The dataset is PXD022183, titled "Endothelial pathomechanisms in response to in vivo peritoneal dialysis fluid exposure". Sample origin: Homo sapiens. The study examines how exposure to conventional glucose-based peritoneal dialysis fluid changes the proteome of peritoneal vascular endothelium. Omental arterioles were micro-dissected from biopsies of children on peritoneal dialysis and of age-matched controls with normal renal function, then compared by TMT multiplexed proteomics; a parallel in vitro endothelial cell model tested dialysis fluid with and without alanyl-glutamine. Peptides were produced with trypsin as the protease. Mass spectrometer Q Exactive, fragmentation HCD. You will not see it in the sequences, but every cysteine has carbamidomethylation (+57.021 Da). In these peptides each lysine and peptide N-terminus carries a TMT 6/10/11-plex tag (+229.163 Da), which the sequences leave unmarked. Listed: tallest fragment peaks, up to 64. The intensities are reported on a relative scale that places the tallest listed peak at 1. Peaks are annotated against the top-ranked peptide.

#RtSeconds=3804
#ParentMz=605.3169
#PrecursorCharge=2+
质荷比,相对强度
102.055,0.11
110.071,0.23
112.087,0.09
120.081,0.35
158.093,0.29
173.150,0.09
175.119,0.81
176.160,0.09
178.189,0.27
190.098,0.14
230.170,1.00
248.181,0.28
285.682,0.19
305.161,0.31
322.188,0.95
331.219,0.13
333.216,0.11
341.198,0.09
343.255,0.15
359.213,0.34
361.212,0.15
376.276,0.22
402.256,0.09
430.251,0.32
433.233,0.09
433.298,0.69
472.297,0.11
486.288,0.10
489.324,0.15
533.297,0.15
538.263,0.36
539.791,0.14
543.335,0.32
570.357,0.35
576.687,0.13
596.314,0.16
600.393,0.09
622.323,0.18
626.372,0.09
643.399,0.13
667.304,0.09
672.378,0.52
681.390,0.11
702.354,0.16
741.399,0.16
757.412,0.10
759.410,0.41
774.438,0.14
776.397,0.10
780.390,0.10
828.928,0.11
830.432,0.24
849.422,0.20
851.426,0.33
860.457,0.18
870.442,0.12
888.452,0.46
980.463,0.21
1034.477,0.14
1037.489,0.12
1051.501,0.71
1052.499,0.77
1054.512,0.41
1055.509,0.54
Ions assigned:
mz,ion
102.055,Imm-E
112.087,Imm-R-NH3
120.081,Imm-F
158.093,y1-NH3
175.119,y1
230.170,cleaved tag
305.161,y2-NH3
322.188,y2
331.219,a1
359.213,b1
402.256,a2
430.251,b2
538.263,y4
543.335,b3
596.314,p-H2O 2+
667.304,y5
672.378,b4
741.399,b5-H2O
759.410,b5
780.390,y6
851.426,y7
860.457,a6
870.442,b6-H2O
888.452,b6
Candidate: EALESEFR
Estimated confidence: 0.99
Error: -3.9 ppm
Share of listed intensity explained: 49%
Backbone bonds with an ion: 7 of 7
Protein: Exocyst complex component 7 (EXOC7, Q9UPT5)
Species: Homo sapiens